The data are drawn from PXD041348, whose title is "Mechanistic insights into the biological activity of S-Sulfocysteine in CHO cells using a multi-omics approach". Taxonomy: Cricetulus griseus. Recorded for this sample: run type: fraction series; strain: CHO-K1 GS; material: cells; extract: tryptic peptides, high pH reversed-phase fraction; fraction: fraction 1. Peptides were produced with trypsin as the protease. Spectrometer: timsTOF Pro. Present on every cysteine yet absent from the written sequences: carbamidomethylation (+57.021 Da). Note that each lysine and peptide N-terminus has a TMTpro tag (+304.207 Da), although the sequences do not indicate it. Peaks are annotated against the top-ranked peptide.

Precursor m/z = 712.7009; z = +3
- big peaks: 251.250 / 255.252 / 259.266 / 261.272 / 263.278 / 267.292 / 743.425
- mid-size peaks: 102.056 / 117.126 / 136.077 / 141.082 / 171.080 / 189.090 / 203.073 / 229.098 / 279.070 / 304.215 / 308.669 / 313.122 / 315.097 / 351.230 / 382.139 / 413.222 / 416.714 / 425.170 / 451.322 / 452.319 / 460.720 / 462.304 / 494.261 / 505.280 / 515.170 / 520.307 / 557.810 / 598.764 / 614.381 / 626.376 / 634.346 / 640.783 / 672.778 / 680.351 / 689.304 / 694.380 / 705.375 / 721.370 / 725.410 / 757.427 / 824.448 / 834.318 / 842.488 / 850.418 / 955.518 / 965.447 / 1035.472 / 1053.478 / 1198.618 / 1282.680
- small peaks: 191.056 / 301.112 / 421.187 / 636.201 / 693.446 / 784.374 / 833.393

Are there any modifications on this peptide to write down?
Negative.

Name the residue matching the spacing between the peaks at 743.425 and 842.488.
For a gap of 99.063, the match is valine (V), with residue mass 99.068.

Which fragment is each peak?
y1 +K = 451.322, y2 +Y = 614.381, y3 +E = 743.425, y4 +V = 842.488, b2 +NT = 520.307, b3 +N = 634.346, b4 +S = 721.370, b5 +E = 850.418, b6 +D = 965.447, y3-H2O = 725.410, b5-NH3 = 833.393, immonium E = 102.056, immonium Y = 136.077

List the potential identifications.
NTNSEDSQNVEYK
Match confidence: 90%

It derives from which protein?
AT hook containing transcription factor 1 (Ahctf1, A0A8C2MCJ9), residues 1893 to 1905 (other genes whose proteins hold it: 1).

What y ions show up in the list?
y1, y2, y3 and y4.